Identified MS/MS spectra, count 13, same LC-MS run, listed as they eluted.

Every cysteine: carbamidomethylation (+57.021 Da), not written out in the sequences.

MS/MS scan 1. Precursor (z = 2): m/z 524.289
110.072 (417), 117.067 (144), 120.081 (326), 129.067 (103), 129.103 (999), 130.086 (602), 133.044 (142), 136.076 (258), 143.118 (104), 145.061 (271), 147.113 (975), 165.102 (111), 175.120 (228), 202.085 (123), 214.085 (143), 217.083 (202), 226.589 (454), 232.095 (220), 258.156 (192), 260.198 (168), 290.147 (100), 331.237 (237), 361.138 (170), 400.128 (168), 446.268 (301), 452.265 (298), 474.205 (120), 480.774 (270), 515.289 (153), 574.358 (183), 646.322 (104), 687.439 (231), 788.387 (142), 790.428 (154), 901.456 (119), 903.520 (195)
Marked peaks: 147.113 is y1 | 260.198 is y2 | 331.237 is y3 | 446.268 is y4 | 574.358 is y5 | 687.439 is y6 | 903.520 is y8 | 452.265 is y8²⁺ | 480.774 is y9²⁺ | 145.061 is b2 | 232.095 is b3 | 361.138 is b4 | 788.387 is b8 | 901.456 is b9 | 129.103 is y1-H2O | 130.086 is y1-NH3 | 214.085 is b3-H2O | 117.067 is a2 | 515.289 is precursor-H2O²⁺ | 217.083 is internal SE
Candidate sequences:
1) SGSEIKDALK - very strong
Monoisotopic mass: 1046.5608 Da; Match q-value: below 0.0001

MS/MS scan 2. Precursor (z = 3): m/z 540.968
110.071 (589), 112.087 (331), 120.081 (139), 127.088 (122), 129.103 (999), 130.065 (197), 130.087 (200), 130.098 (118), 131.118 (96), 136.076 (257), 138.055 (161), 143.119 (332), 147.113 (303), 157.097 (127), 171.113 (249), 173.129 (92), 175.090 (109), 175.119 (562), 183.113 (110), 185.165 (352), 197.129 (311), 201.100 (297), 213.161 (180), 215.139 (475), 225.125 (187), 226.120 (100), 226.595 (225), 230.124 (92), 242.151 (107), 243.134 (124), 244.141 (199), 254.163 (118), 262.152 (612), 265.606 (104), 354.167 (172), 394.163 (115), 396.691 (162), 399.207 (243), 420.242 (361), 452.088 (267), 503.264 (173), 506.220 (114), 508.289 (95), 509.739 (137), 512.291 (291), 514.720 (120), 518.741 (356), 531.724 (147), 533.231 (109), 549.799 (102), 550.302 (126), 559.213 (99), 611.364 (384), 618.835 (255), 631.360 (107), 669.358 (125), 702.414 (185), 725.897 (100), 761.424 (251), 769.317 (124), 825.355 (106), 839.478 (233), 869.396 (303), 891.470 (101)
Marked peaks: 147.113 is y1 | 503.264 is y4 | 631.360 is y5 | 550.302 is y10²⁺ | 618.835 is y11²⁺ | 669.358 is y12²⁺ | 725.897 is y13²⁺ | 761.424 is y14²⁺ | 171.113 is b2 | 891.470 is b9 | 129.103 is y1-H2O | 130.087 is y1-NH3 | 143.119 is a2 | 110.071 is imm(H)
Candidate sequences:
1) VALTHGPTNVKPQMK - very strong
Monoisotopic mass: 1619.8817 Da; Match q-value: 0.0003

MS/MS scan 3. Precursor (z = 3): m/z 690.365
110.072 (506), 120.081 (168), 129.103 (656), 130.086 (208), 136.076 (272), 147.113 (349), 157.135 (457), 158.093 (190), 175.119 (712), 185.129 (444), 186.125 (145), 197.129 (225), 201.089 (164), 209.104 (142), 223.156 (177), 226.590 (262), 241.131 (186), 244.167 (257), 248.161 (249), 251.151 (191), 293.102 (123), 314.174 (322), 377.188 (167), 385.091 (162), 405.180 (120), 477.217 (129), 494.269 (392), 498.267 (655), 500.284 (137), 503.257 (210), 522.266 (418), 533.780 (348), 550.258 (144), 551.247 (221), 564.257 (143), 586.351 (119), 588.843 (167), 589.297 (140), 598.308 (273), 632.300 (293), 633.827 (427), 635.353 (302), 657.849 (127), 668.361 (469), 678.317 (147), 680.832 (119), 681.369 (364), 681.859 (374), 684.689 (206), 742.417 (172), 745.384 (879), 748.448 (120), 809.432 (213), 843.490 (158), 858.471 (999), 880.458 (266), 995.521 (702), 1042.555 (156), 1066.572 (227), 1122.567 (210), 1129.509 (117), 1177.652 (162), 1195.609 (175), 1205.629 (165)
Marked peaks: 147.113 is y1 | 248.161 is y2 | 586.351 is y6 | 843.490 is y8 | 588.843 is y11²⁺ | 742.417 is y14²⁺ | 564.257 is b10²⁺ | 678.317 is b12²⁺ | 129.103 is y1-H2O | 130.086 is y1-NH3 | 197.129 is a2 | 684.689 is precursor-NH3³⁺ | 110.072 is imm(H)
Candidate sequences:
1) [Gln->pyro-Glu]-QISNCGHLPHVEKPAAVTK - strong
Monoisotopic mass: 2068.0524 Da; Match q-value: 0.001

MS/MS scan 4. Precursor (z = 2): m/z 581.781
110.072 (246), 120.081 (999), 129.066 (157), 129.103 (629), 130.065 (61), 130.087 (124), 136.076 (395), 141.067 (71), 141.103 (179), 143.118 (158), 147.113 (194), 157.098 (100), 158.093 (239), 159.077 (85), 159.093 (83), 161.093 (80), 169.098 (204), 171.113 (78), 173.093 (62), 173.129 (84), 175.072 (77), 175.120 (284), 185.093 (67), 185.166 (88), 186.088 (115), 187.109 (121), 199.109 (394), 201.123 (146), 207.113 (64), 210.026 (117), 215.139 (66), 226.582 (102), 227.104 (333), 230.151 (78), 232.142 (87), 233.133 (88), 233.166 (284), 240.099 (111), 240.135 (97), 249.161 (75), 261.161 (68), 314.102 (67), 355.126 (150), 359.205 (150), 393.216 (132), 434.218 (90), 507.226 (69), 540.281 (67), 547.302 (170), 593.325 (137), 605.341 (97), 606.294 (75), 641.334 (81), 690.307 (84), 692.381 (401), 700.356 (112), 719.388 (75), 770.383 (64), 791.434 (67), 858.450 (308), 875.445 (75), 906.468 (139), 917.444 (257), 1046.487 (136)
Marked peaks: 175.120 is y1 | 232.142 is y2 | 434.218 is y4 | 547.302 is y5 | 875.445 is y8 | 159.077 is b2 | 158.093 is y1-NH3 | 141.067 is b2-H2O
Candidate sequences:
1) TGEDNVLAMGR - strong
Monoisotopic mass: 1161.5448 Da; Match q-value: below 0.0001

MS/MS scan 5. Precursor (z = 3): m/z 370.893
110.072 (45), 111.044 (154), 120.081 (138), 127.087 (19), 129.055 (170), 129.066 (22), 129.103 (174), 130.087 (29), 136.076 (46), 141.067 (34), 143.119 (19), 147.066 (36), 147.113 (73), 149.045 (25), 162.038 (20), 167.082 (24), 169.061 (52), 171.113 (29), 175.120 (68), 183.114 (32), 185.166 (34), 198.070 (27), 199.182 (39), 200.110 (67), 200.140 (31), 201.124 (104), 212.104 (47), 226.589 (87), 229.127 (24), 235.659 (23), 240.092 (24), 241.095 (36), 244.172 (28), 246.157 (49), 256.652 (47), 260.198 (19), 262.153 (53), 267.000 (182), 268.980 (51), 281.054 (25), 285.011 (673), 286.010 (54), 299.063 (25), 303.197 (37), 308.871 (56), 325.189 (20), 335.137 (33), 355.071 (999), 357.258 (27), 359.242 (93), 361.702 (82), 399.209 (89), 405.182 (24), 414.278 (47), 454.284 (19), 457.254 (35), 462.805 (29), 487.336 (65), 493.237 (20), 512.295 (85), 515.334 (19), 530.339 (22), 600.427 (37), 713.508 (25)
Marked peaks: 175.120 is y1 | 246.157 is y2 | 359.242 is y3 | 487.336 is y4 | 244.172 is y4²⁺ | 600.427 is y5 | 713.508 is y6 | 357.258 is y6²⁺ | 414.278 is y7²⁺ | 462.805 is y8²⁺ | 308.871 is y8³⁺ | 229.127 is y2-NH3 | 235.659 is y4-NH3²⁺ | 169.061 is b2-H2O | 493.237 is b5-H2O
Candidate sequences:
1) EGPNLLKLAR - strong
Monoisotopic mass: 1109.6557 Da; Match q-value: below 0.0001

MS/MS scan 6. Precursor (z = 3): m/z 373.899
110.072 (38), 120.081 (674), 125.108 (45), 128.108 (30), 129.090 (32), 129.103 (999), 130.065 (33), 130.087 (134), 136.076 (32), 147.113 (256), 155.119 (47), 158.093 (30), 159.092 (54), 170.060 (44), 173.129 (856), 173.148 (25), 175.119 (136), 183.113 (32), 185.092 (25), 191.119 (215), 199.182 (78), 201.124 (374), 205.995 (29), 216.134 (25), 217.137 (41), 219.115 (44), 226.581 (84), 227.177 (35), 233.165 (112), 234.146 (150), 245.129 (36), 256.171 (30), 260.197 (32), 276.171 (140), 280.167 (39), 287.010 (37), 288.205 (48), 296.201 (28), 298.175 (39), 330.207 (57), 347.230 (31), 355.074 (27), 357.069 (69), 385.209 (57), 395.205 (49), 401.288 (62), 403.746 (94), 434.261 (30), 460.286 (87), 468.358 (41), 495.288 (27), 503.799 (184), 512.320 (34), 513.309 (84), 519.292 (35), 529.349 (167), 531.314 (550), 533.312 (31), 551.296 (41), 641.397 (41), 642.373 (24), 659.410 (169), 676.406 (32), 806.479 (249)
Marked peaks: 147.113 is y1 | 234.146 is y2 | 347.230 is y3 | 434.261 is y4 | 531.314 is y5 | 659.410 is y6 | 330.207 is y6²⁺ | 806.479 is y7 | 403.746 is y7²⁺ | 460.286 is y8²⁺ | 503.799 is y9²⁺ | 201.124 is b2 | 129.103 is y1-H2O | 130.087 is y1-NH3 | 216.134 is y2-H2O | 513.309 is y5-H2O | 641.397 is y6-H2O | 495.288 is y9-NH3²⁺ | 183.113 is b2-H2O | 296.201 is b3-H2O | 173.129 is a2 | 185.092 is internal PS | 276.171 is internal FK | 280.167 is internal PSL-H2O | 298.175 is internal PSL | 385.209 is internal PSLS | 120.081 is imm(F)
Candidate sequences:
1) LSLFKPSLSK - very strong
Monoisotopic mass: 1118.6699 Da; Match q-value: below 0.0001

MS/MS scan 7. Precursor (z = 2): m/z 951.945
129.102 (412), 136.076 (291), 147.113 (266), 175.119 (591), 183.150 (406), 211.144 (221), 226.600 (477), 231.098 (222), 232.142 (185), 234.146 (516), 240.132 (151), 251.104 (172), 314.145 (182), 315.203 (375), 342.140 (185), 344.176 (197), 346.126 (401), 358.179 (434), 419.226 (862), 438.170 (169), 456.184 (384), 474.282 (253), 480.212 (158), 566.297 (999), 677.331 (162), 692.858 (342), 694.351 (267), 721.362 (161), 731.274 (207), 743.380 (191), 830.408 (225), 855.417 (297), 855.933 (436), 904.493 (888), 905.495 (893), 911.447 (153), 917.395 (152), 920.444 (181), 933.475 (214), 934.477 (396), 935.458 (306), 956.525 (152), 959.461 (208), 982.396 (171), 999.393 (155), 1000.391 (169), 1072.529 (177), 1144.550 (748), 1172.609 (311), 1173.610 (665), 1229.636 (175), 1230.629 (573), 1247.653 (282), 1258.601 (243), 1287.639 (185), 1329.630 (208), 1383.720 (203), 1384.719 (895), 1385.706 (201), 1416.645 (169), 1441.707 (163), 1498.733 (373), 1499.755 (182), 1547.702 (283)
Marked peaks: 147.113 is y1 | 234.146 is y2 | 419.226 is y4 | 566.297 is y5 | 694.351 is y6 | 904.493 is y8 | 1172.609 is y11 | 1229.636 is y12 | 1383.720 is y14 | 731.274 is b10 | 999.393 is b13 | 129.102 is y1-H2O | 677.331 is y6-NH3 | 342.140 is b5-CH4SO | 456.184 is b7-CH4SO | 905.495 is y8 iso1 | 1000.391 is b13 iso1
Candidate sequences:
1) SGGGM[Oxidation]GGPGGPGNPLQFGQSK - strong
Monoisotopic mass: 1901.8690 Da; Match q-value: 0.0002

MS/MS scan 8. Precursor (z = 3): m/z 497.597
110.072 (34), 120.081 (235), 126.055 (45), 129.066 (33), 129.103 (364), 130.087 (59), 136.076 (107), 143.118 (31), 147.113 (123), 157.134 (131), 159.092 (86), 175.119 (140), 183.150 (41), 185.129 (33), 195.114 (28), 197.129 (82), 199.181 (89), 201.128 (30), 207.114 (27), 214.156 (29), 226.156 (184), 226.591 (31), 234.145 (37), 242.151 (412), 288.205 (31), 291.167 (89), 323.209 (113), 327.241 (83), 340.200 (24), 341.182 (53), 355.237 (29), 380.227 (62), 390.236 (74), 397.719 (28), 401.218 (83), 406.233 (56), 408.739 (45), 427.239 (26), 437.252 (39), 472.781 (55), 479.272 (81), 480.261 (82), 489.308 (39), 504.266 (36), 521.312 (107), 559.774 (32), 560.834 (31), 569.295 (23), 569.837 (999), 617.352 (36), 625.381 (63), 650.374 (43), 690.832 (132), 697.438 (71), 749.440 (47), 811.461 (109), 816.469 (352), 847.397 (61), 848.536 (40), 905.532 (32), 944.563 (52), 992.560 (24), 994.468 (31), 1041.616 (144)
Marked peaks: 147.113 is y1 | 504.266 is y4 | 617.352 is y5 | 569.295 is b5 | 129.103 is y1-H2O | 130.087 is y1-NH3 | 120.081 is imm(F)
Candidate sequences:
1) KVDPEASFIDIEK - strong
Monoisotopic mass: 1489.7664 Da; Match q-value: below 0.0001
Probably mixed in: AGLIPPKPMVVVGSK [z=3] - 129.066 is b2 | 234.145 is y2 | 242.151 is b3 | 291.167 is y3 | 390.236 is y4 | 816.469 is y8 | 905.532 is b9 | 944.563 is y9 | 1041.616 is y10

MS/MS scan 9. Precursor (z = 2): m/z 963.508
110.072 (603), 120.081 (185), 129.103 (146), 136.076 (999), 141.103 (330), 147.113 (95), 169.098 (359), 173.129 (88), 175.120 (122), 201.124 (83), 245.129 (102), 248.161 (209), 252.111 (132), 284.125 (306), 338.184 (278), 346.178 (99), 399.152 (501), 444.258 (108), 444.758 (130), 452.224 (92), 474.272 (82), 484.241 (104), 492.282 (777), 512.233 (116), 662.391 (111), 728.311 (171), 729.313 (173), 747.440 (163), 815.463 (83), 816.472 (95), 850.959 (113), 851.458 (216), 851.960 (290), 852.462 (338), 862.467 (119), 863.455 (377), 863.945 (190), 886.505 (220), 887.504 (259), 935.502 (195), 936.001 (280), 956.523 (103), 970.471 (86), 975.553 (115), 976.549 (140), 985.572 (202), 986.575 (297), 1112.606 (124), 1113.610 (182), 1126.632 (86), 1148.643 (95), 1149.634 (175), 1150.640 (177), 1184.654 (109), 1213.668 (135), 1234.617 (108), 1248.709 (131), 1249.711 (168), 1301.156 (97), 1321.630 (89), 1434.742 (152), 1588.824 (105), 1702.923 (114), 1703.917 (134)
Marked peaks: 147.113 is y1 | 248.161 is y2 | 492.282 is y4 | 662.391 is y6 | 956.523 is y8 | 1126.632 is y10 | 1213.668 is y11 | 1588.824 is y14 | 863.455 is y15²⁺ | 201.124 is b2 | 338.184 is b3 | 452.224 is b4 | 970.471 is b9 | 1321.630 is b12 | 129.103 is y1-H2O | 474.272 is y4-H2O | 173.129 is a2 | 346.178 is internal PFT | 110.072 is imm(H) | 120.081 is imm(F)
Candidate sequences:
1) TVHNNFSGLFFGLPFTK - very strong
Monoisotopic mass: 1924.9836 Da; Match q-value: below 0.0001

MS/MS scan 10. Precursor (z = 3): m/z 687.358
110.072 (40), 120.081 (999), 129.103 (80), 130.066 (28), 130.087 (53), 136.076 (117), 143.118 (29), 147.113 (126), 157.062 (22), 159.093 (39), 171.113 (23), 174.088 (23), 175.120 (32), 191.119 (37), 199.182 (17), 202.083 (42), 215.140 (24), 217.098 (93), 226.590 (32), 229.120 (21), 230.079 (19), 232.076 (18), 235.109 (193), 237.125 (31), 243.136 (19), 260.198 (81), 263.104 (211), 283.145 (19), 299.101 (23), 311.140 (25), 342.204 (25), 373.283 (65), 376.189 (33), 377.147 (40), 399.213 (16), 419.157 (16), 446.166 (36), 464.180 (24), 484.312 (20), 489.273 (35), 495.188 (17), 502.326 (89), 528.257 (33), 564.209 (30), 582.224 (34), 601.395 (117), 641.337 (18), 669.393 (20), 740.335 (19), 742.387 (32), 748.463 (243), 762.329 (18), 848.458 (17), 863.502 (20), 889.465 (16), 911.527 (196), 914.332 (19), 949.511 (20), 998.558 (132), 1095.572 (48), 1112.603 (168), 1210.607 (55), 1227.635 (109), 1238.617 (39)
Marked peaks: 175.120 is y1 | 399.213 is y3 | 528.257 is y4 | 641.337 is y5 | 742.387 is y6 | 889.465 is y7 | 237.125 is a2 | 342.204 is internal DLL | 110.072 is imm(H) | 120.081 is imm(F) | 136.076 is imm(Y)
Candidate sequences:
1) TYDLLHLDSLFTLESHR - strong
Monoisotopic mass: 2059.0375 Da; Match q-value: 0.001
Probably mixed in: FDNSYFVELLK [z=2] - 147.113 is y1 | 260.198 is y2 | 263.104 is b2 | 373.283 is y3 | 377.147 is b3 | 464.180 is b4 | 502.326 is y4 | 601.395 is y5 | 748.463 is y6 | 911.527 is y7 | 998.558 is y8 | 1112.603 is y9 | 1227.635 is y10

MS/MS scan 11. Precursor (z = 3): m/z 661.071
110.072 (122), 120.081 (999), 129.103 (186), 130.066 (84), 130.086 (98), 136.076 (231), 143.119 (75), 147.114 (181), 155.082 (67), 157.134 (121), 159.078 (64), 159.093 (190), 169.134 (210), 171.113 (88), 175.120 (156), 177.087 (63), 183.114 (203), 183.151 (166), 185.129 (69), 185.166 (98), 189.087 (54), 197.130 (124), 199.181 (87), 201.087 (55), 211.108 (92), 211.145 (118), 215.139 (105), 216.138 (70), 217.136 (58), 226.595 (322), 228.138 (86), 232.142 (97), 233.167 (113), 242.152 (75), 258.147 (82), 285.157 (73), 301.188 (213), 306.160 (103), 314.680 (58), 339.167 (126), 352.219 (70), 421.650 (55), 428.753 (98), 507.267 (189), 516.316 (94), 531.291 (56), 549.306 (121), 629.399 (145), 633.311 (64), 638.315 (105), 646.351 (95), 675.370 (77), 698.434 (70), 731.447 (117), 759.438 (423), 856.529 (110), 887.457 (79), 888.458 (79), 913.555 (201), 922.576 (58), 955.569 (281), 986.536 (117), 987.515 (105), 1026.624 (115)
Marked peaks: 147.114 is y1 | 516.316 is y4 | 629.399 is y5 | 856.529 is y7 | 913.555 is y8 | 1026.624 is y9 | 211.145 is b2 | 549.306 is b6 | 646.351 is b7 | 759.438 is b8 | 955.569 is b10 | 129.103 is y1-H2O | 130.086 is y1-NH3 | 258.147 is y2-NH3 | 531.291 is b6-H2O | 183.151 is a2 | 731.447 is a8 | 285.157 is internal IGN | 339.167 is internal PGPS
Candidate sequences:
1) LPPGPSPLPVIGNLLQLQK - very strong
Monoisotopic mass: 1980.1772 Da; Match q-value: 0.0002

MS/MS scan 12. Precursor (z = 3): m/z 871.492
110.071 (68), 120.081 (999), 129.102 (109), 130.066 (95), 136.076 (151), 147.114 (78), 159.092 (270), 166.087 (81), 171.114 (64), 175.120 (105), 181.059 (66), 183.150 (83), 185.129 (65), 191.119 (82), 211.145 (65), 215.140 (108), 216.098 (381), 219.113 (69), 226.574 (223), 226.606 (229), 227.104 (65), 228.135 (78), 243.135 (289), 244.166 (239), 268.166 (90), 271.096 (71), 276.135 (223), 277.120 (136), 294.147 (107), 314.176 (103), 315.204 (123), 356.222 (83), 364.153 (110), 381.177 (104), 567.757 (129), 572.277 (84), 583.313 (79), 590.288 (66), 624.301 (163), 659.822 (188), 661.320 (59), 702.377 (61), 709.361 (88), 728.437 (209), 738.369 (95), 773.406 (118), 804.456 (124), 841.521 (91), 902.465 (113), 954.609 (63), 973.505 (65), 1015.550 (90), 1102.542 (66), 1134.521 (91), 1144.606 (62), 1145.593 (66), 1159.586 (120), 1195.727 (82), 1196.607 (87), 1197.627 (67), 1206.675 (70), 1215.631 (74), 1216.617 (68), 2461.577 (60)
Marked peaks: 147.114 is y1 | 244.166 is y2 | 315.204 is y3 | 728.437 is y8 | 841.521 is y9 | 954.609 is y10 | 1134.521 is b11 | 129.102 is y1-H2O
Candidate sequences:
1) M[Oxidation]QSLTSNEVAGLAVGALLLGATIAAPK - strong
Monoisotopic mass: 2611.4255 Da; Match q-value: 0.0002

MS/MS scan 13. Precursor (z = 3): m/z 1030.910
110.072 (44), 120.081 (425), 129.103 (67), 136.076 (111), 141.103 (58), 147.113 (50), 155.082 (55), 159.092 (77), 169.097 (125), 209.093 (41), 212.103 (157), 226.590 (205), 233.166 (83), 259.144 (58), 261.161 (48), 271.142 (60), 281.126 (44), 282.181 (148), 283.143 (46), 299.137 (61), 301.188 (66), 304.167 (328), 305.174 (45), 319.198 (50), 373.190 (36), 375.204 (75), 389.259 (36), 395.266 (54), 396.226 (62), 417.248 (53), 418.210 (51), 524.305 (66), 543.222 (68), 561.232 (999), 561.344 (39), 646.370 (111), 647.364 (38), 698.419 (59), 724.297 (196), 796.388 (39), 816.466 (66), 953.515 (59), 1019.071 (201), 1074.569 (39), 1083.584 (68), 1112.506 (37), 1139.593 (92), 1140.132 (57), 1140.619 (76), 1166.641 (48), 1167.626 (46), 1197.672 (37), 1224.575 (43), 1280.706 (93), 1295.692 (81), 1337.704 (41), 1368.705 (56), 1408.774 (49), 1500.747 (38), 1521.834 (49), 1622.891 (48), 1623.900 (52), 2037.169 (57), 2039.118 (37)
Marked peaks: 147.113 is y1 | 319.198 is y3 | 646.370 is y6 | 816.466 is y8 | 953.515 is y9 | 1166.641 is y12 | 1295.692 is y13 | 1408.774 is y14 | 1521.834 is y15 | 1622.891 is y16 | 1019.071 is y20²⁺ | 1083.584 is y21²⁺ | 1140.132 is y22²⁺ | 1280.706 is y25²⁺ | 304.167 is b3 | 417.248 is b4 | 301.188 is y3-H2O | 1074.569 is y21-H2O²⁺ | 1337.704 is b13-H2O | 129.103 is a2 | 282.181 is internal PAI | 283.143 is internal NPA | 375.204 is internal FIN | 395.266 is internal PAII | 396.226 is internal INPA | 524.305 is internal PAIIE | 110.072 is imm(H) | 120.081 is imm(F) | 1623.900 is y16 iso1
Candidate sequences:
1) GVFINPAIIEPFGLTLIEAAAHGLPMVATK - very strong
Monoisotopic mass: 3089.6988 Da; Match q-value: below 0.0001

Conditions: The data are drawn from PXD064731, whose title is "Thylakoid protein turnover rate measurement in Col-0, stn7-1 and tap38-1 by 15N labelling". Organism(s): Arabidopsis thaliana. The study asks how state transitions affect thylakoid protein turnover in Arabidopsis. In vivo 15N labelling was used to measure turnover rates in wild type Col-0 and in stn7-1 and tap38-1 knockout mutants, which are locked in State I and State II respectively. Only two wild-type runs, at labelling time points T0 and T1, are present here. For digestion, trypsin was used. Fragmentation: HCD; instrument: Orbitrap Exploris 240.